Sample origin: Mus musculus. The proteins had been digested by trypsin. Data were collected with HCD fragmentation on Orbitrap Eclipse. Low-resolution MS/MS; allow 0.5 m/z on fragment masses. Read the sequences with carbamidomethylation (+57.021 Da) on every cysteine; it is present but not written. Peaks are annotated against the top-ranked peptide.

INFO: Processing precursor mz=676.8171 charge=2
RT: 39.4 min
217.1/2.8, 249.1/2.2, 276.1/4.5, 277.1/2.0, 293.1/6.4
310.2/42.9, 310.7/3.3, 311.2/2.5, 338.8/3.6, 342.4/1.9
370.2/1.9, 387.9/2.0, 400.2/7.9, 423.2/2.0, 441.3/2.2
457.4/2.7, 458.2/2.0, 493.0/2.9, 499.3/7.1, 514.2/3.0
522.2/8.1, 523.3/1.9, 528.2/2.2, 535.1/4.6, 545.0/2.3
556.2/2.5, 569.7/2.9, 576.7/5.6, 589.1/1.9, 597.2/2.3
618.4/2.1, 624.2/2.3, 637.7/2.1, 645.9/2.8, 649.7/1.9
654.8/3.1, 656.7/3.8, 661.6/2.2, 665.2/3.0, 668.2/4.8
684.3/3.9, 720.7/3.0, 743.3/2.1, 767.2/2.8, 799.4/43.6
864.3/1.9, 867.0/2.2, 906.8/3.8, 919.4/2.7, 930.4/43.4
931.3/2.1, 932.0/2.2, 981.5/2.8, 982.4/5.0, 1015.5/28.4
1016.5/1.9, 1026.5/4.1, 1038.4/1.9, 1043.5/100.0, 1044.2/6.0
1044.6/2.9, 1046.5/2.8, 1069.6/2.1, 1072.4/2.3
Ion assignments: 310.2 y2 +YQ, 423.2 y3 +L, 499.3 b4, 556.2 b5 +G, 684.3 b6 +Q, 799.4 b7 +D, 930.4 b8 +M, 1043.5 b9 +L, 522.2 b9^2+, 1026.5 b9-NH3, 1015.5 a9, 931.3 b8 isotope
Plausible peptides:
* RNVEGQDMLYQ 0.99
Mods: none | Elemental formula: C56H89N17O20S | Precursor error: +0.4 ppm | Cleavages seen: 6 of 10 | Measured neutral mass: 1351.620 Da